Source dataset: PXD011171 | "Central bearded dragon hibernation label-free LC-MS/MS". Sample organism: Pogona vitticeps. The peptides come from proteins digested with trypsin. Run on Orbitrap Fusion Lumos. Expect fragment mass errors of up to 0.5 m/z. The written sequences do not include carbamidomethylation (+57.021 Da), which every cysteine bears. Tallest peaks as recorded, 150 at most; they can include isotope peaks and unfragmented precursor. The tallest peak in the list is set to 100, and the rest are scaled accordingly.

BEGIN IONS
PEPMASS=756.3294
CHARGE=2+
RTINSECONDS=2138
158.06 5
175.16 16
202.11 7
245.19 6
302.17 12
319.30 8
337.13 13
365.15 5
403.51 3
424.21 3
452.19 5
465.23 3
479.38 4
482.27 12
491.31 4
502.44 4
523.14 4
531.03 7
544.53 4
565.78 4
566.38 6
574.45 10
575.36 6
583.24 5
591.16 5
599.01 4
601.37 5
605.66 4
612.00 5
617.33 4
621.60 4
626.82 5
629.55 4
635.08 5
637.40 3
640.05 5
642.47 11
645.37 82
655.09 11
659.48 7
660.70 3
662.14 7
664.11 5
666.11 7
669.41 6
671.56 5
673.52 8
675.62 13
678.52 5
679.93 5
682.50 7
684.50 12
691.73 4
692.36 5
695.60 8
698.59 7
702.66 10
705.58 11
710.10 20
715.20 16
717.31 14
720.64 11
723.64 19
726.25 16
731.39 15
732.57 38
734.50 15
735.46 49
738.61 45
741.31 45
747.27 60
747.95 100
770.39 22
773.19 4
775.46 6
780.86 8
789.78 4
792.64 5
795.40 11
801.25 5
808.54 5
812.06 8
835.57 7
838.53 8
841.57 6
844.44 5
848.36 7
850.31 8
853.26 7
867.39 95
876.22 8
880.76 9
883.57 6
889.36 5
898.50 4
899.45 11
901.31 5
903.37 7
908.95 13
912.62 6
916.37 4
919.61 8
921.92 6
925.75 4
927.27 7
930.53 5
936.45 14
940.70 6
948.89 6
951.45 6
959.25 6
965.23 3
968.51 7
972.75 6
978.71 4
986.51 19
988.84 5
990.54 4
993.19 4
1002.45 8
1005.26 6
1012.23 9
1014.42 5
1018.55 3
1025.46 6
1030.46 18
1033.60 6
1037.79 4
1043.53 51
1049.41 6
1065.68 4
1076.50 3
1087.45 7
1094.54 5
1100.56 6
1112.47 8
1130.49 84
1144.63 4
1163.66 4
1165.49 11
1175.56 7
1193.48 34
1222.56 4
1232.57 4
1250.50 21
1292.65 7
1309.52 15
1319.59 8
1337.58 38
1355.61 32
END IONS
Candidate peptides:
#1 SGGYSGSRDYYGSR (0.99)
PTMs: none
Chemical formula: C63H90N20O24
Theoretical neutral mass: 1510.6437 Da
Error: +0.4 ppm
Intensity explained: 39%
Cleavages seen: 10 of 13
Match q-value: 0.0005
From protein: Cold-inducible RNA-binding protein (CIRBP, A0A6J0TMW4)
Location: 134-147
Taxon: Pogona vitticeps
Marked peaks: 175.16 is y1, 319.30 is y3, 482.27 is y4, 645.37 is y5, 916.37 is y7, 574.45 is y10++, 684.50 is y12++, 202.11 is b3, 365.15 is b4, 452.19 is b5, 867.39 is b9, 1030.46 is b10, 1193.48 is b11, 1250.50 is b12, 1337.58 is b13, 245.19 is y2-NH3, 302.17 is y3-NH3, 465.23 is y4-NH3, 898.50 is y7-H2O, 899.45 is y7-NH3, 986.51 is y8-NH3, 1043.53 is y9-NH3, 1130.49 is y10-NH3, 1292.65 is y11-H2O, 491.31 is b6-H2O, 850.31 is b9-NH3, 1175.56 is b11-H2O, 1232.57 is b12-H2O, 1319.59 is b13-H2O, 337.13 is a4, 424.21 is a5, 1002.45 is a10, 1165.49 is a11, 747.27 is parent-H2O++